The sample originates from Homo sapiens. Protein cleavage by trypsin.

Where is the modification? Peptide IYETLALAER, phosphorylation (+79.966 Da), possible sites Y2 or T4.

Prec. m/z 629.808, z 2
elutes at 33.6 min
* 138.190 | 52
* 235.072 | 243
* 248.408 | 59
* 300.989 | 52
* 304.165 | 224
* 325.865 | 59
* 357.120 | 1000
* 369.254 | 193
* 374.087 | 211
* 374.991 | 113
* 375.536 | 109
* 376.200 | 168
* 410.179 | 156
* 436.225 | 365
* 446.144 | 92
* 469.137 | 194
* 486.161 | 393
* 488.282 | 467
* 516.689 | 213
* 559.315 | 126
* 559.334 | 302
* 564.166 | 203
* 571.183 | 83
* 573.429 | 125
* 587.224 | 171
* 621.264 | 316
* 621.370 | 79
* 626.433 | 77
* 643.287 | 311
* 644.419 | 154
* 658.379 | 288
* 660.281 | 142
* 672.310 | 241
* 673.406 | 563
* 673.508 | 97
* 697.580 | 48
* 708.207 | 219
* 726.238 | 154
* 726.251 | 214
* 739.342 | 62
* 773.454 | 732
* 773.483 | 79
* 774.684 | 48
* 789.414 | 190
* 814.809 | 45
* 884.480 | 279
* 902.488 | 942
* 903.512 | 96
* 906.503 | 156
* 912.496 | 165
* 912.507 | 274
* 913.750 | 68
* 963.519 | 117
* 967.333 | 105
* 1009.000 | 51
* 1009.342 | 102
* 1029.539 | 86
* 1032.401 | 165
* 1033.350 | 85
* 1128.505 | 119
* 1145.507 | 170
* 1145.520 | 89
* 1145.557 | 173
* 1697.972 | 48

On the basis of b2 at 357.120, y7 at 773.454 and y8 at 902.488, the site that fits is Y2, not T4. Modified at Y2: IY(ph)ETLALAER.

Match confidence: 0.99
Identified fragments: 304.165 y2, 357.120 b2, 486.161 b3, 488.282 y4, 559.315 y5, 773.454 y7, 884.480 y8-H2O, 902.488 y8, 1128.505 y9-NH3, 1145.520 y9